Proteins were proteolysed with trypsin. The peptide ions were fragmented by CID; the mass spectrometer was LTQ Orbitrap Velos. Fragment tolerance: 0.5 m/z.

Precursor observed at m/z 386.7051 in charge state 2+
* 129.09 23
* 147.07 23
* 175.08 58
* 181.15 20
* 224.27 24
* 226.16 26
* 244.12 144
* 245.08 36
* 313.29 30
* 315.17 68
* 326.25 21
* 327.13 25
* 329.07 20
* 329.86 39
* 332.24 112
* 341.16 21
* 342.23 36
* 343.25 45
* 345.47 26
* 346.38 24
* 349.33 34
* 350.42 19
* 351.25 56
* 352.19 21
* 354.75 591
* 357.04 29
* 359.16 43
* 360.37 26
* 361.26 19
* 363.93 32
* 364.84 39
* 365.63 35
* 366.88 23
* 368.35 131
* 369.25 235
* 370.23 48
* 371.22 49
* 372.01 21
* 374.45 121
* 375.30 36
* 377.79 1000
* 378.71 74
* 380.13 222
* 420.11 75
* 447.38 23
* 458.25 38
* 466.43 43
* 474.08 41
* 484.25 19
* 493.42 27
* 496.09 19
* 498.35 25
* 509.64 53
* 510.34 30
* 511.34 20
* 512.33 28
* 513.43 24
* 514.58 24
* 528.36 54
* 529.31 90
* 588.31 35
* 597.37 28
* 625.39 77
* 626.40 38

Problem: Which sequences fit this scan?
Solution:
#1 M[Oxidation]PNVAPK, very high

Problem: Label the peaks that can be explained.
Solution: [(129.09, "y1-H2O"), (147.07, "y1"), (226.16, "y2-H2O"), (244.12, "y2"), (315.17, "y3"), (341.16, "b3-H2O"), (342.23, "b3-NH3"), (359.16, "b3"), (377.79, "precursor-H2O^2"), (458.25, "b4"), (528.36, "y5"), (529.31, "b5"), (625.39, "y6")]

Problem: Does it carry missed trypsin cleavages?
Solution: None present.

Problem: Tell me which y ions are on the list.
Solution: y1, y2, y3, y5 and y6.

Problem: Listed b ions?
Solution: b3, b4 and b5.

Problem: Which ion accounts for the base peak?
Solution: The ion precursor-H2O^2 accounts for m/z 377.79: the whole peptide after loss of water.